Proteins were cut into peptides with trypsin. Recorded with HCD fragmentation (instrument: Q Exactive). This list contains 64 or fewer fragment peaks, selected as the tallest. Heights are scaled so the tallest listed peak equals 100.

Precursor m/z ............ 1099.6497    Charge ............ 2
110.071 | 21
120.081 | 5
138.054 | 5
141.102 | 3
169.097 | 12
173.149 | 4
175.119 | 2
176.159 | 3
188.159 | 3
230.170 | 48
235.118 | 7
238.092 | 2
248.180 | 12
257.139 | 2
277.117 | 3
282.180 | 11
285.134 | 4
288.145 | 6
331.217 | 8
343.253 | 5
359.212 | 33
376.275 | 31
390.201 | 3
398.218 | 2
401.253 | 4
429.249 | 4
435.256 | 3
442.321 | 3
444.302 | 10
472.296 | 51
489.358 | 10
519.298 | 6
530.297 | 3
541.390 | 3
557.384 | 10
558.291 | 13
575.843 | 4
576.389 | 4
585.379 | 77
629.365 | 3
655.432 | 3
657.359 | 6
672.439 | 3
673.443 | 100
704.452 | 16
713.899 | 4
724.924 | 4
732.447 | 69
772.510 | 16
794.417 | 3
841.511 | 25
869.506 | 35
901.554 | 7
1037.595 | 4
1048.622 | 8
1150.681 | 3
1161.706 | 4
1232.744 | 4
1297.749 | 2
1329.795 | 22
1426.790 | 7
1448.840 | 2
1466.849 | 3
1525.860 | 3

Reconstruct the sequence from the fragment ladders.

With a charge of 2+, the precursor at m/z 1099.6497 amounts to 2197.285 Da as a neutral molecule.

Reading from the C-terminal end, the y series starts at water plus a proton (19.018):
y1 376.275: +357.257 = K(+229.16)
y2 489.358: +113.083 = L/I
y3 576.389: +87.031 = S
y4 673.443: +97.054 = P
y5 772.510: +99.067 = V
y6 901.554: +129.044 = E
y7 1048.622: +147.068 = F
y8 1161.706: +113.084 = L/I
y9 1232.744: +71.038 = A
y10 1329.795: +97.051 = P
y11 1466.849: +137.054 = H
How far from the last y ion to MH+? 731.44 = an unread stretch

From the N-terminus, the b series, with one proton (1.007) as its origin:
b1 359.212: +358.205 = E with the terminal +229.16
b2 472.296: +113.084 = L/I
b3 585.379: +113.083 = L/I
b4 732.447: +147.068 = F
b5 869.506: +137.059 = H
b7 1037.595: +168.089 = maybe A + P; order not shown
b8 1150.681: +113.086 = L/I
b9 1297.749: +147.068 = F
b10 1426.790: +129.041 = E
b11 1525.860: +99.070 = V

So the match is [+229.1629]-ELLFHPALFEVPSLK[+229.1629], and its mass works out to 2197.292 Da. Caveat: nothing in these steps tells L from I.

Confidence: near certain
Explained peaks: 110.071 = Imm-H, 120.081 = Imm-F, 141.102 = internal PA-CO, 169.097 = internal PA, 230.170 = whole tag, 235.118 = internal HP, 257.139 = internal FH-CO, 277.117 = internal FE, 282.180 = internal PAL, 285.134 = internal FH, 331.217 = a1, 359.212 = b1, 376.275 = y1, 390.201 = internal LFE, 398.218 = internal LFH, 429.249 = internal PALF, 444.302 = a2, 472.296 = b2, 489.358 = y2, 519.298 = b7 2+, 557.384 = a3, 558.291 = internal PALFE, 575.843 = b8 2+, 576.389 = y3, 585.379 = b3, 655.432 = y4-H2O, 657.359 = internal PALFEV, 673.443 = y4, 704.452 = a4, 713.899 = b10 2+, 724.924 = y11-H2O 2+, 732.447 = b4, 772.510 = y5, 841.511 = a5, 869.506 = b5, 901.554 = y6, 1037.595 = b7, 1048.622 = y7, 1150.681 = b8, 1161.706 = y8, 1232.744 = y9, 1297.749 = b9, 1329.795 = y10, 1426.790 = b10, 1448.840 = y11-H2O, 1466.849 = y11, 1525.860 = b11